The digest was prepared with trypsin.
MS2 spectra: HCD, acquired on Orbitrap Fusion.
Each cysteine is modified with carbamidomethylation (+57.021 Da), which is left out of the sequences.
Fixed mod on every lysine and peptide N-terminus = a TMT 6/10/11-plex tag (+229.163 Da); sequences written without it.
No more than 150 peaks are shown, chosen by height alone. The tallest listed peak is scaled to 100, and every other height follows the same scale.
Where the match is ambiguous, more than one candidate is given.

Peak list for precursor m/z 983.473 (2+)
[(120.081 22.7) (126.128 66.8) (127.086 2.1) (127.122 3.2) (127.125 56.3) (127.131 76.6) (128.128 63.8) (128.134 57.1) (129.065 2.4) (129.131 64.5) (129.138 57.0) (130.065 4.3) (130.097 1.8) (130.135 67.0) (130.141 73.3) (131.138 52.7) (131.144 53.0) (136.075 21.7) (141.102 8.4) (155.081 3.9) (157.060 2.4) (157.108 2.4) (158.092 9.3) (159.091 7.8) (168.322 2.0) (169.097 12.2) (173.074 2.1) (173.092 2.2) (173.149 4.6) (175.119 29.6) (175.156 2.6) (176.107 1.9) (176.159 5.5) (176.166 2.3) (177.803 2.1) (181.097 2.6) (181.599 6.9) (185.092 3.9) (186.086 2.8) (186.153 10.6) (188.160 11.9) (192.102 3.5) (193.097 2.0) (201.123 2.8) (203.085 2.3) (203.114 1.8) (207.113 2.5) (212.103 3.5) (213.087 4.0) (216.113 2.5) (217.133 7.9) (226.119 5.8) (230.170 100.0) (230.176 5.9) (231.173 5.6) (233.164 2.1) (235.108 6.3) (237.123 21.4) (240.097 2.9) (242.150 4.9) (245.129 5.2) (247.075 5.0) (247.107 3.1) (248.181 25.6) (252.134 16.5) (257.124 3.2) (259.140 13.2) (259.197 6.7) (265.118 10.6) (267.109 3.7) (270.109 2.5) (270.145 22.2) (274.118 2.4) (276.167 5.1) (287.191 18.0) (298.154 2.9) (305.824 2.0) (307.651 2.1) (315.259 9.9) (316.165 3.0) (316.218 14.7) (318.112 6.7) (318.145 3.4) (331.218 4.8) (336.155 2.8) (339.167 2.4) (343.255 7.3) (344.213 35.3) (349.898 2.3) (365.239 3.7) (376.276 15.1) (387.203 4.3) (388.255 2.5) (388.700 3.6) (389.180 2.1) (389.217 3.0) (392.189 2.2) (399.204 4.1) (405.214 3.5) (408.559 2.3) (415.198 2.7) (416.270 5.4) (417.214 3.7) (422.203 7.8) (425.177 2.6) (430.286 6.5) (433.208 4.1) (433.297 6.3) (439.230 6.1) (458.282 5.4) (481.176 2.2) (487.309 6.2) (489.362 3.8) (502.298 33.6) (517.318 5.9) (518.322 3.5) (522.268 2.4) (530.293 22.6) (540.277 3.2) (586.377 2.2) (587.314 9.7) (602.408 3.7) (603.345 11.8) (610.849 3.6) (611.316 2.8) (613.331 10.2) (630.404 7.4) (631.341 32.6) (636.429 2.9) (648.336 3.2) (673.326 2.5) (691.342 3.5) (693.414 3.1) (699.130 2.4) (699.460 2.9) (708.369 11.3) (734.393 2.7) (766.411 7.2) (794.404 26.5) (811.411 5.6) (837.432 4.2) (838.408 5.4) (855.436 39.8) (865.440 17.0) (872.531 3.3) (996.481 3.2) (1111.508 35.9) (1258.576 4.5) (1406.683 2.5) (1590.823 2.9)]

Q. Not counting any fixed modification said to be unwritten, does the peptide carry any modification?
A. No, nothing to report.

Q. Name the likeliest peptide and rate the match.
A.
#1 GGWTYAMDFPATYTR: 0.99

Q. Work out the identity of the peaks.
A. intact tag (230.170) | tag reporter (127.131) | tag reporter (130.141) | tag reporter (130.135) | tag reporter (126.128) | tag reporter (129.131) | tag reporter (128.128) | tag reporter (128.134) | tag reporter (129.138) | tag reporter (127.125) | tag reporter (131.144) | tag reporter (131.138) | y7+ (855.436) | b8+ (1111.508) | b2+ (344.213) | a3+ (502.298) | b4+ (631.341) | y1+ (175.119) | b5+ (794.404) | Imm-F (120.081) | b3+ (530.293) | int. PAT (270.145) | Imm-Y (136.075) | int. TY-CO (237.123) | b1+ (287.191) | b6+ (865.440) | int. PAT-H2O (252.134) | a2+ (316.218) | y2-NH3+ (259.140) | int. PA (169.097) | a4+ (603.345) | y6+ (708.369) | int. TY (265.118) | b4-H2O+ (613.331) | y1-NH3+ (158.092) | int. PA-CO (141.102) | int. FP-CO (217.133) | y3-NH3+ (422.203) | Imm-W (159.091) | a5+ (766.411) | a1+ (259.197) | int. AMD (318.112) | int. YA (235.108) | y3+ (439.230) | intact tag M+1 (231.173) | y7-NH3+ (838.408) | int. FP (245.129) | y2+ (276.167) | int. MD (247.075) | b9+ (1258.576) | y7-H2O+ (837.432) | int. PATY (433.208) | int. AT-H2O (155.081) | int. FPAT (417.214) | y6-NH3+ (691.342) | int. TYA-H2O (318.145) | tag reporter (127.122) | y4+ (540.277) | b7+ (996.481) | int. TY-H2O (247.107) | int. FPA (316.165) | int. TYA (336.155) | y5+ (611.316) | int. YA-CO (207.113) | y1-H2O+ (157.108) | y4-H2O+ (522.268) | int. AM (203.085) | int. YAMD (481.176) | int. AT (173.092)

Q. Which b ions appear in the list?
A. b1, b2, b3, b4, b5, b6, b7, b8 and b9.

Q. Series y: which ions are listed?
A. y1, y2, y3, y4, y5, y6 and y7.

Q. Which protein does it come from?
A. Tectonin beta-propeller repeat-containing protein 1 (Tecpr1, Q3ZBA0), residues 136 to 150.

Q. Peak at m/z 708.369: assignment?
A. Peak m/z 708.369 -> y6+: the last 6 residues (PATYTR), charge 1+.